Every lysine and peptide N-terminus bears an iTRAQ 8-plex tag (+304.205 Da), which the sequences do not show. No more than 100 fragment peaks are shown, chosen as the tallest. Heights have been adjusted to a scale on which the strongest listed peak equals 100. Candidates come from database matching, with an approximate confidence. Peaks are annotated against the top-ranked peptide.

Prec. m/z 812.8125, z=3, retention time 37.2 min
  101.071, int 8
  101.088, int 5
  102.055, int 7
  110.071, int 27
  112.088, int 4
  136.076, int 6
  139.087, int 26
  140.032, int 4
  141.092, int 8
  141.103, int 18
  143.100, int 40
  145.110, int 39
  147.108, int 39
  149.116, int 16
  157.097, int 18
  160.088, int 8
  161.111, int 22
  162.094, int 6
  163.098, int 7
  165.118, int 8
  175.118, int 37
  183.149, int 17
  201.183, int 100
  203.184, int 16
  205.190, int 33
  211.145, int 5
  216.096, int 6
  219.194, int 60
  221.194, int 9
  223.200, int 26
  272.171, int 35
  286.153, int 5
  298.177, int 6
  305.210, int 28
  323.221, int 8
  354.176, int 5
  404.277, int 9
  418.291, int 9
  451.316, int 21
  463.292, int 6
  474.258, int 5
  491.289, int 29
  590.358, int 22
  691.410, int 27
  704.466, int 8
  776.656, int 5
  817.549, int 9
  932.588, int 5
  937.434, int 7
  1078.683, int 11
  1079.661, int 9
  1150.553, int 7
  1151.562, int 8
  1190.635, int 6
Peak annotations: {"175.12": "y1+ +R", "272.17": "y2+ +P", "704.47": "y3+ +K", "817.55": "y4+ +L", "1078.68": "y6+ +FN", "491.29": "b1+ +W", "590.36": "b2+ +V", "691.41": "b3+ +T", "463.29": "a1+", "298.18": "internal VTP", "101.07": "imm(Q)", "102.06": "imm(E)", "112.09": "imm(R-NH3)", "305.21": "whole tag"}
Candidate: WVTPLSQELFNLKPR (high)
Elemental formula: C100[13C]14H182N28[15N]2O28 | Share of listed intensity explained: 26% | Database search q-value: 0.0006 | From protein: NADH dehydrogenase [ubiquinone] 1 alpha subcomplex subunit 13 (A0A3Q1F6X1) | Protein positions: 116-130

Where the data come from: Organism: Acanthochromis polyacanthus. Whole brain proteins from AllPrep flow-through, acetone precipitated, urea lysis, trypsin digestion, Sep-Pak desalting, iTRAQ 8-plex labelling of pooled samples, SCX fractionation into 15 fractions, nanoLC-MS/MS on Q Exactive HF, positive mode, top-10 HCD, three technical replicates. The sample: material: whole brain; time: juvenile, 5 weeks old; extract: protein, tryptic peptides, SCX fractionated; mixed channels: control and elevated CO2 (short-term, long-term, inter-generational) for sensitive and tolerant parental phenotypes. Digestion was done with trypsin. Measured on Q Exactive HF.